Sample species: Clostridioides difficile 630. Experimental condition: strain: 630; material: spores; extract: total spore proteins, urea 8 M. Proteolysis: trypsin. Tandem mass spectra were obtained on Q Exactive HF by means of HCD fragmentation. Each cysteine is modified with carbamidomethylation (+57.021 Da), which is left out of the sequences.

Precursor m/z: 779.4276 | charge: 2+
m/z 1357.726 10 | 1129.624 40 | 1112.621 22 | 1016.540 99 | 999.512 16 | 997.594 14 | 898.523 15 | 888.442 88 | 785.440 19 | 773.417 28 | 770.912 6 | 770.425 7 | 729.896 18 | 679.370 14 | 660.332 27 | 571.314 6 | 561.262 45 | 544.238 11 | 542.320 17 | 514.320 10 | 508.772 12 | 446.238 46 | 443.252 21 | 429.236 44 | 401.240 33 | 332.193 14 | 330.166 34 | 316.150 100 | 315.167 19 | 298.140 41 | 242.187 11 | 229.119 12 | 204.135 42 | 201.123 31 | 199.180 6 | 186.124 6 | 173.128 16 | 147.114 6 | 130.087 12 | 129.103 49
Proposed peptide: VTDLLKDLVDNQGK
Confidence: confident
Modified residues: none
Monoisotopic mass: 1556.8410 Da
Precursor mass error: -0.2 ppm
Explained intensity: 98%
Backbone bonds with an ion: 13 of 13
From protein: Ferredoxin--NADP(+) reductase subunit alpha (CD630_15360, Q18C55)
Position in protein: 175-188
Taxon: Clostridioides difficile
Order not shown by the fragments: none
Matched peaks: b3+ (316.150); y9+ (1016.540); y8+ (888.442); y1-H2O+ (129.103); y4+ (446.238); y5+ (561.262); b4+ (429.236); y2+ (204.135); b3-H2O+ (298.140); y10+ (1129.624); internal TDL (330.166); a4+ (401.240); b2+ (201.123); y7+ (773.417); y6+ (660.332); b10+ (1112.621); internal TDLL (443.252); b7+ (785.440); y3-NH3+ (315.167); y13++ (729.896); b5+ (542.320); a2+ (173.128); y9-NH3+ (999.512); b8+ (898.523); y3+ (332.193); y12++ (679.370); b9+ (997.594); y1-NH3+ (130.087); y9++ (508.772); internal DL (229.119); internal LK (242.187); y5-NH3+ (544.238); y12+ (1357.726); precursor-H2O++ (770.425); precursor-NH3++ (770.912); y1+ (147.114); y2-H2O+ (186.124)